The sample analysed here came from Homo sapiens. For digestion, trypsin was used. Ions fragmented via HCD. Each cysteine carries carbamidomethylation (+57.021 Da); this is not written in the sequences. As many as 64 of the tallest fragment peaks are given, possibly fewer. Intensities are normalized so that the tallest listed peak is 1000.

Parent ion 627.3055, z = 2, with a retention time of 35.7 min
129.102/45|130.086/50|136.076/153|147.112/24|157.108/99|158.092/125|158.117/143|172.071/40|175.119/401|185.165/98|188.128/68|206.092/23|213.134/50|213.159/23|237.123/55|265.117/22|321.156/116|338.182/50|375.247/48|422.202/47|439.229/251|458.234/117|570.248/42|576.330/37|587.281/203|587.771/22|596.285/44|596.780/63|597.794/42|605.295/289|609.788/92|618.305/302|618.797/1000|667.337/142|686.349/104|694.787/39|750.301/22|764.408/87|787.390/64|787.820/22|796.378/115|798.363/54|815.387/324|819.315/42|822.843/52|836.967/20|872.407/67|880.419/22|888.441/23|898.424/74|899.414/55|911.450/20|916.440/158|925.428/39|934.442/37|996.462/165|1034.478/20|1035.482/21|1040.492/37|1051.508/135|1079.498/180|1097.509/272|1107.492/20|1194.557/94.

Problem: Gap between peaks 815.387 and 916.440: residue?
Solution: Delta = 101.053; match: threonine (T) (residue mass 101.048).

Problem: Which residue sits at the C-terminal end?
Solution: It is arginine (R).

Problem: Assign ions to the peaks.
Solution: Y immonium = 136.08; y1-H2O = 157.11; y1-NH3 = 158.09; y1 = 175.12; TY-CO internal = 237.12; TY internal = 265.12; y2-NH3 = 321.16; y2 = 338.18; y3-NH3 = 422.20; y3 = 439.23; b4 = 458.23; b5-NH3 = 570.25; b5 = 587.28; precursor-H2O^2 = 618.31; precursor-NH3^2 = 618.80; y5 = 667.34; b6 = 686.35; a7 = 787.39; y6 = 796.38; b7-NH3 = 798.36; b7 = 815.39; a8 = 888.44; b8-H2O = 898.42; b8-NH3 = 899.41; b8 = 916.44; y7 = 925.43; y8 = 996.46; a9 = 1051.51; b9 = 1079.50; y9 = 1097.51

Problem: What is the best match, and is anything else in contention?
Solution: RTAQ[Deamidated]EVETYR [99%]